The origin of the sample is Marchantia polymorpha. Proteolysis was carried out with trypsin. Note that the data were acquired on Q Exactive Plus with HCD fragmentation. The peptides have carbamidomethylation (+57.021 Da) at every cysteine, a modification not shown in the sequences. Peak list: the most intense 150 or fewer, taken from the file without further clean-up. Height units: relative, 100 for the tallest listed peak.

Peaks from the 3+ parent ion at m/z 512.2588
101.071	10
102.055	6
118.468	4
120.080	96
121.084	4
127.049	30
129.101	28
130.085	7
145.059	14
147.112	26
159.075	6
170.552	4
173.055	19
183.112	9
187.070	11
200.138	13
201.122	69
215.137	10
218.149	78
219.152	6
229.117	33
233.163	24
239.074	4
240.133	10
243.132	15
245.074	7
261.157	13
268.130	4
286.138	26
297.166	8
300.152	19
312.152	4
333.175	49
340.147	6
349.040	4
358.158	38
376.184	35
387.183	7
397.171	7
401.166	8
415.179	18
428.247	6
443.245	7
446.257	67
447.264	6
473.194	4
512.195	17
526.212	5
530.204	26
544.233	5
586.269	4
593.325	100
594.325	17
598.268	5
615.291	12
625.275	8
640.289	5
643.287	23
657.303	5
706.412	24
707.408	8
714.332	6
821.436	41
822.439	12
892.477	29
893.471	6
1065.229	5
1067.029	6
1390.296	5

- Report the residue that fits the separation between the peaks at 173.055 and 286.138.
  Observed 113.083, residue mass 113.084, matched to leucine or isoleucine (L/I).

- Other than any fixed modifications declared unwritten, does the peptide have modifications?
  No modification to report.

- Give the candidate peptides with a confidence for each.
  * GDLEDIADLFLDAK, probability 99%

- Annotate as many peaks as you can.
  102.055 (Imm-E), 120.080 (Imm-F), 121.084 (Imm-F isotope), 129.101 (y1-H2O), 130.085 (y1-NH3), 145.059 (a2), 147.112 (y1), 159.075 (int(AD-CO)), 173.055 (b2), 187.070 (int(AD)), 200.138 (y2-H2O), 201.122 (y2-NH3), 215.137 (int(LE-CO)), 218.149 (y2), 219.152 (y2 isotope), 229.117 (int(DL)), 233.163 (int(LF-CO)), 243.132 (int(LE)), 245.074 (int(ED)), 261.157 (int(LF)), 268.130 (b3-H2O), 286.138 (b3), 297.166 (y5(2+)), 300.152 (int(DIA)), 333.175 (y3), 340.147 (int(DLE-H2O)), 358.158 (int(DLE)), 376.184 (int(DLF)), 387.183 (a4), 397.171 (b4-H2O), 415.179 (b4), 428.247 (y4-H2O), 446.257 (y4), 447.264 (y4 isotope), 530.204 (b5), 593.325 (y5), 594.325 (y5 isotope), 615.291 (a6), 625.275 (b6-H2O), 643.287 (b6), 706.412 (y6), 714.332 (b7), 821.436 (y7), 822.439 (y7 isotope), 892.477 (y8)